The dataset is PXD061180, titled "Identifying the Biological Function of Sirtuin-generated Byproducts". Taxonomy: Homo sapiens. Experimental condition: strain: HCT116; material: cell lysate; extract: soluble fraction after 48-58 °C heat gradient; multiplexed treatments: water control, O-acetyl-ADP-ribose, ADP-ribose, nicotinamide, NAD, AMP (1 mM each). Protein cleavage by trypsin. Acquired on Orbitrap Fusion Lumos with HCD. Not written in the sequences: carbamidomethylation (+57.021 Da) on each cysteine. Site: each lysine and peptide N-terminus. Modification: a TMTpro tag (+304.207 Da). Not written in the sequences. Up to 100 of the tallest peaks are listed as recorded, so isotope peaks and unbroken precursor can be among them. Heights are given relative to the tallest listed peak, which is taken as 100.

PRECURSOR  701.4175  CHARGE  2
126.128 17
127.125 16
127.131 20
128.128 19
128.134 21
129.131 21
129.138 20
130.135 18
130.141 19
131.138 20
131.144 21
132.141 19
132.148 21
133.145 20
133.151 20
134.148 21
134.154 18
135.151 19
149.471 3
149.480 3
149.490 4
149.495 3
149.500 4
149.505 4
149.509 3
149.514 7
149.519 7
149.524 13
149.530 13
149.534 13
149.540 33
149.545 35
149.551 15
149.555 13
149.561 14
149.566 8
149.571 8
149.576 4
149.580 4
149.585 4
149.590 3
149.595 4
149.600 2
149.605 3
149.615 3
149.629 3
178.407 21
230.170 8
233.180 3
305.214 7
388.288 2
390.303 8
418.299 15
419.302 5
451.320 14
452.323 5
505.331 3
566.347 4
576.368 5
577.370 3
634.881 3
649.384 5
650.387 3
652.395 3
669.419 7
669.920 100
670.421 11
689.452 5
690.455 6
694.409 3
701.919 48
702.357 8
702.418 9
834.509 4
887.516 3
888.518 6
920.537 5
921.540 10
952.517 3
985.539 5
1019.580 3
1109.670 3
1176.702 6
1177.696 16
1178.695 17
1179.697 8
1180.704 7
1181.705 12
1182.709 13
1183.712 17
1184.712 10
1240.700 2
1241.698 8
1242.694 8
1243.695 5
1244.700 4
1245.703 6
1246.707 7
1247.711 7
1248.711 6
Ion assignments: [(451.32, "y1 +K"), (566.35, "y2 +D"), (418.30, "b1 +I"), (505.33, "b2 +S"), (576.37, "b3 +A"), (689.45, "b4 +L"), (649.38, "y3-CH4SO"), (920.54, "y6-CH4SO"), (887.52, "b6-CH4SO"), (390.30, "a1"), (669.42, "precursor-CH4SO++"), (305.21, "tag ion"), (126.13, "reporter ion"), (127.13, "reporter ion"), (127.13, "reporter ion"), (128.13, "reporter ion"), (128.13, "reporter ion"), (129.13, "reporter ion"), (129.14, "reporter ion"), (130.14, "reporter ion"), (130.14, "reporter ion"), (131.14, "reporter ion"), (131.14, "reporter ion"), (132.14, "reporter ion"), (132.15, "reporter ion"), (133.15, "reporter ion"), (133.15, "reporter ion"), (134.15, "reporter ion"), (134.15, "reporter ion"), (135.15, "reporter ion"), (419.30, "b1 isotope"), (452.32, "y1 isotope"), (577.37, "b3 isotope"), (650.39, "y3-CH4SO isotope")]
First choice: ISALM[+15.9949]DK, probability 90%
Calculated mass: 1400.8194 Da; Matched intensity: 41%; Backbone bonds with an ion: 6 of 6; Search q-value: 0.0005; Protein match: Charged multivesicular body protein 1b (CHMP1B, Q7LBR1); Observed mass: 1400.820 Da; Residues the ladder does not order: none